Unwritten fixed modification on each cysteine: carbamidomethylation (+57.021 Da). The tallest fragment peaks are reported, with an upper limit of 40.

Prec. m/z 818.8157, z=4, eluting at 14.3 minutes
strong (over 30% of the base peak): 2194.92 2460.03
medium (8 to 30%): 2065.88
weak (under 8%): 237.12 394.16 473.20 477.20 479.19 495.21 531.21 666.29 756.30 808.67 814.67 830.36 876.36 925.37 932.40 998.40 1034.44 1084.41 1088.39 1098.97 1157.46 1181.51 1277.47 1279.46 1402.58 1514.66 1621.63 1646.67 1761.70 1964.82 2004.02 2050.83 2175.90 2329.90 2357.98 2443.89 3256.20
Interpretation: LRCNGDNDCGDFSDEDDCESEPRPPCR
Estimated probability: 90%
Mods: only the fixed ones; Calculated mass: 3271.2295 Da; Precursor error: +1.3 ppm; Explained intensity: 10%; Cleavages seen: 7 of 26; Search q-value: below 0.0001; Organism: Homo sapiens; Measured neutral mass: 3271.234 Da; Residues the ladder does not order: L1-N7, G10-D11, F12-S13, E15-D16, D17-R27
Assignments: 473.20 (b8++); 756.30 (b13++); 830.36 (b7); 998.40 (y16++); 1084.41 (y18++); 1088.39 (b9-NH3); 1277.47 (b11); 1402.58 (y11); 1646.67 (y13); 1761.70 (y14)

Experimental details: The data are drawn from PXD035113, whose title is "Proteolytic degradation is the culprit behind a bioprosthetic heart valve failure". Species sampled: Homo sapiens. The study asks which factors drive structural valve deterioration of bioprosthetic heart valves fixed with ethylene glycol diglycidyl ether (EGDE) instead of glutaraldehyde. Proteomes of EGDE-treated bioprosthetic valves explanted because of structural valve deterioration were compared with native aortic valves excised for calcific aortic valve disease. Cleavage enzyme: trypsin. Acquisition instrument: maXis.